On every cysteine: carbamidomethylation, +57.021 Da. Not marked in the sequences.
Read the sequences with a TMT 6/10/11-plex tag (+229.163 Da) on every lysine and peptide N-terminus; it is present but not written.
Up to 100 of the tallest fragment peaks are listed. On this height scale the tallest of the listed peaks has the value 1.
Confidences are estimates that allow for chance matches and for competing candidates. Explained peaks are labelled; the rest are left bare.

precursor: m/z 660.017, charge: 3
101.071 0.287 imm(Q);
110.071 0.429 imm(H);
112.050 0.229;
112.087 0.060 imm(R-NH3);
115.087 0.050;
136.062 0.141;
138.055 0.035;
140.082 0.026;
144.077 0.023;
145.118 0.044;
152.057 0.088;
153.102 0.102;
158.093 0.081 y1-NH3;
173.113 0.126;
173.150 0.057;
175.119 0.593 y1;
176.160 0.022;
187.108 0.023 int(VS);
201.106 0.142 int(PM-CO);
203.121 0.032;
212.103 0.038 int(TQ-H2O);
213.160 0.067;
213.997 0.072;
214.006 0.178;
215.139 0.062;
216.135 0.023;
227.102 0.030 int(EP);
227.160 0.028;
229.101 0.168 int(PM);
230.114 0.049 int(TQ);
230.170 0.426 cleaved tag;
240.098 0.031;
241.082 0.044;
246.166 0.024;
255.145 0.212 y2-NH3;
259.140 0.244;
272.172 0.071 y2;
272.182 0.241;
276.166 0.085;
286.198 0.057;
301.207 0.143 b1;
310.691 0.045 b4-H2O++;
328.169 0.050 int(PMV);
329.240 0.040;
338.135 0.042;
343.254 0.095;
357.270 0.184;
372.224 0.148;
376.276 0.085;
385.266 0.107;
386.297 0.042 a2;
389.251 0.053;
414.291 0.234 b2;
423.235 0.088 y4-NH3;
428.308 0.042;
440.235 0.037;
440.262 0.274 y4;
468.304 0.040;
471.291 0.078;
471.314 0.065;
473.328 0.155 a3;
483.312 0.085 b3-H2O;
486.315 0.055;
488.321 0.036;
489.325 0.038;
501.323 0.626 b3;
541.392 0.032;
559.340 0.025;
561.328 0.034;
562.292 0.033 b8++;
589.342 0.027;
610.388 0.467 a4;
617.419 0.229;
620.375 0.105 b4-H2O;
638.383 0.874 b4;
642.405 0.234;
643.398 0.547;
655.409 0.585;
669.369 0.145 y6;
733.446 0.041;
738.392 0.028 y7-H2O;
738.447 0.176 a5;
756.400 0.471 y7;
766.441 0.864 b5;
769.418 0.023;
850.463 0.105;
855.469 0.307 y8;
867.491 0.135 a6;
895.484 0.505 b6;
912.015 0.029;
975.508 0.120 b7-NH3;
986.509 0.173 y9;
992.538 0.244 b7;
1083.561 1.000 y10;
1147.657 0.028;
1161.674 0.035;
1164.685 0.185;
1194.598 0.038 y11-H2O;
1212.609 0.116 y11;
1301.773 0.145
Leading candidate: ALSHQEPMVSTQPAPR
Posterior probability: 99%
Modified residues: only the fixed ones
Theoretical neutral mass: 1977.0305 Da
Share of listed intensity explained: 65%
From protein: RAS protein activator like-3 (RASAL3, Q86YV0)
Measured neutral mass: 1977.029 Da
Stretches of unproven order: T11-Q12, P13-A14

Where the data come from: Biological source: Homo sapiens. Experimental condition: material: esophageal biopsy; multiplexed: Barrett's esophagus, paired adjacent normal and non-Barrett's control biopsies. Proteolysis: trypsin. Instrument = Q Exactive HF-X. The peak lists were processed by MaxQuant, which moves fragments of known charge to their 1+ m/z.